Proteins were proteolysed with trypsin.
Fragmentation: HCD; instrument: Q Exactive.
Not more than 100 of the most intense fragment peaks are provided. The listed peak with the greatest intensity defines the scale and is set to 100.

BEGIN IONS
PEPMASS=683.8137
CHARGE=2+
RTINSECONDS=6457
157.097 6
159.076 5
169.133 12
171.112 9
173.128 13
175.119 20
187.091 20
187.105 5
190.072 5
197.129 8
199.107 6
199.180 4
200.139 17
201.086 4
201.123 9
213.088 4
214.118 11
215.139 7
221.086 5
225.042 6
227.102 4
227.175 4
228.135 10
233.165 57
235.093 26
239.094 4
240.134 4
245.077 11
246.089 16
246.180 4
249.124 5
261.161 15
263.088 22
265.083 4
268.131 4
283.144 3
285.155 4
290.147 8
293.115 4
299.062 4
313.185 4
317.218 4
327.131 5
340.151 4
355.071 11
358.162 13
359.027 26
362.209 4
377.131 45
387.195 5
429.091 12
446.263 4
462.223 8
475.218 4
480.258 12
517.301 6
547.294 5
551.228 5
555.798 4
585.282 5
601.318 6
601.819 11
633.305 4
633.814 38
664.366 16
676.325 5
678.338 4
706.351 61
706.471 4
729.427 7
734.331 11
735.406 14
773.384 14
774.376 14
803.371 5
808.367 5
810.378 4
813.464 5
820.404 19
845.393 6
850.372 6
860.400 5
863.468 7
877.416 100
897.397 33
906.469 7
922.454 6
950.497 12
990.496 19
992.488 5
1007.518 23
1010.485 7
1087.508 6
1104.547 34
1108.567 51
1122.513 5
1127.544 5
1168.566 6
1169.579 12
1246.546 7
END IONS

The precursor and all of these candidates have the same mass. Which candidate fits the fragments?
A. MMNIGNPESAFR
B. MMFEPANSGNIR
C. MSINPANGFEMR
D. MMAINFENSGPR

Candidate A.

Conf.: near certain
Annotated peaks:
175.12: y1
235.09: a2
245.08: b2-H2O
263.09: b2
285.16: int NIG
377.13: b3
480.26: y4
706.35: y6
803.37: y7-NH3
820.40: y7
860.40: y8-NH3
877.42: y8
990.50: y9
1087.51: y10-NH3
1104.55: y10